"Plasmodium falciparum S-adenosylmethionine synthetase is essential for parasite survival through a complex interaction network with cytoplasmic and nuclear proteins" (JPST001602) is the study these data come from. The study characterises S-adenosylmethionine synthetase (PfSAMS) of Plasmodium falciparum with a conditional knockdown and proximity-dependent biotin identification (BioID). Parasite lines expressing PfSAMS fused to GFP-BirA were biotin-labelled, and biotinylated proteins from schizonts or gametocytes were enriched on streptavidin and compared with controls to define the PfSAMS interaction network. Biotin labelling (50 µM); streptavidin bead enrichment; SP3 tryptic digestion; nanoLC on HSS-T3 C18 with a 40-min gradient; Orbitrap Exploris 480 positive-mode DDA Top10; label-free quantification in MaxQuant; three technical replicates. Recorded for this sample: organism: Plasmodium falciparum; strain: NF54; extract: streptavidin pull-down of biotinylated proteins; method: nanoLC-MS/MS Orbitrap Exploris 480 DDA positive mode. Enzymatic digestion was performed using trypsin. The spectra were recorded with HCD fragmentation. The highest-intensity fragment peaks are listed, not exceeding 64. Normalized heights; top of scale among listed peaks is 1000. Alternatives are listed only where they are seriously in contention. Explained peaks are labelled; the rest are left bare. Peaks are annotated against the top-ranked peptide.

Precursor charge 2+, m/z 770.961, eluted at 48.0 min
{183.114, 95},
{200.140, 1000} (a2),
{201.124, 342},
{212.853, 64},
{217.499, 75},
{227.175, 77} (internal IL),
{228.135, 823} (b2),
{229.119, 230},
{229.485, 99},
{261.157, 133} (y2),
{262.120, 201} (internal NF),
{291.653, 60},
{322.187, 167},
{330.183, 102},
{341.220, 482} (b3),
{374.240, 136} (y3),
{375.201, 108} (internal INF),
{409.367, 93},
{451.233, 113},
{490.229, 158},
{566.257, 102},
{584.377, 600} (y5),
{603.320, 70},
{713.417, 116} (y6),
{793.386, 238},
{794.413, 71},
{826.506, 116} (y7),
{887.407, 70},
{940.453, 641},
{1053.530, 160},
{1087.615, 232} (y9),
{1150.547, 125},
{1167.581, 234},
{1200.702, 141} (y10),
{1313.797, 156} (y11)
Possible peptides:
#1 NILINFLEPILNK: confident, 99%
Modified residues: none
Calculated monoisotopic mass: 1539.9025 Da
Likely interfering peptide: DLFNLFNLDEFR, 2+, precursor 771.88. Ions: b2 229.12, y2 322.19, y3 451.23, b4 490.23, y4 566.26, y6 793.39, y7 940.45, y9 1167.58